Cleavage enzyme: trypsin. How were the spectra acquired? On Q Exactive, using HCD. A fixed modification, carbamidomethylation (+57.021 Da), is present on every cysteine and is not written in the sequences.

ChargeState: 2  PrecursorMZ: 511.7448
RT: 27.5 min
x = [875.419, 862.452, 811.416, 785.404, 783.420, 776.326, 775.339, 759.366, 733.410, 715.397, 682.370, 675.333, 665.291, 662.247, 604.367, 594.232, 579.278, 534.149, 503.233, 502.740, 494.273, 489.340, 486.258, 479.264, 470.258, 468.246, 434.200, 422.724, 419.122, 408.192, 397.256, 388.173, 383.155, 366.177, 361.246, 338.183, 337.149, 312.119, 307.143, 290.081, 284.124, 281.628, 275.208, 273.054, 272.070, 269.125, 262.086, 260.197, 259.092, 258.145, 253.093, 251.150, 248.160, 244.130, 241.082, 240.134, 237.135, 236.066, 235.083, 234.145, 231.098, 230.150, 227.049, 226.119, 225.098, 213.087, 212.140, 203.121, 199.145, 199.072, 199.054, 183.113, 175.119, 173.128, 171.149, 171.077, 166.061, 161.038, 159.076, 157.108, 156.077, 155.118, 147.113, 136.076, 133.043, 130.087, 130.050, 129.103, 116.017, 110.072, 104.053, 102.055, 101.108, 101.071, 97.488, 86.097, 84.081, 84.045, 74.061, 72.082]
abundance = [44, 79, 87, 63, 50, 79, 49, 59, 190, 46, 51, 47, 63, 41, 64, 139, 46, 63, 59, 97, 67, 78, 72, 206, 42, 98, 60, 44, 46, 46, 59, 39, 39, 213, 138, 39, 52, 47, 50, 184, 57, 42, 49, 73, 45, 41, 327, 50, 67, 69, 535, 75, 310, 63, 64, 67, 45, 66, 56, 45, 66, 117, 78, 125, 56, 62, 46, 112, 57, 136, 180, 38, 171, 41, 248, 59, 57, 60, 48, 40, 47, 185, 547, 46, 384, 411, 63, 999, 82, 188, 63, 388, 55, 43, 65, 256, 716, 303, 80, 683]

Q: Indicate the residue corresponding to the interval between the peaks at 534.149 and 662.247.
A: Between the peaks lies a gap of 128.098, matching lysine (K), for which the residue mass is 128.095.

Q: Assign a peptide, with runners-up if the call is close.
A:
- CEEDKITK - confident, 99%

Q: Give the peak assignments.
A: 74.06 imm. T; 84.05 imm. E-H2O; 84.08 imm. K-NH3; 86.10 imm. L/I; 101.11 imm. K; 102.06 imm. E; 129.10 y(1)-H2O; 130.09 y(1)-NH3; 133.04 a(1); 147.11 y(1); 230.15 y(2)-H2O; 248.16 y(2); 262.09 a(2); 272.07 b(2)-H2O; 290.08 b(2); 361.25 y(3); 388.17 b(6)++; 419.12 b(3); 422.72 y(7)-H2O++; 486.26 EDKI internal; 489.34 y(4); 502.74 precursor-H2O++; 503.23 precursor-NH3++; 534.15 b(4); 604.37 y(5); 662.25 b(5); 715.40 y(6)-H2O; 733.41 y(6); 775.34 b(6); 862.45 y(7)

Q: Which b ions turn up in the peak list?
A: b2, b3, b4, b5 and b6.

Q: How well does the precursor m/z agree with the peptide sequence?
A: Using the theoretical m/z of 511.7448, one obtains an error of 0.0 ppm.

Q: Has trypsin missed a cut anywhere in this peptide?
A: The enzyme failed to cut after K5, giving a count of 1.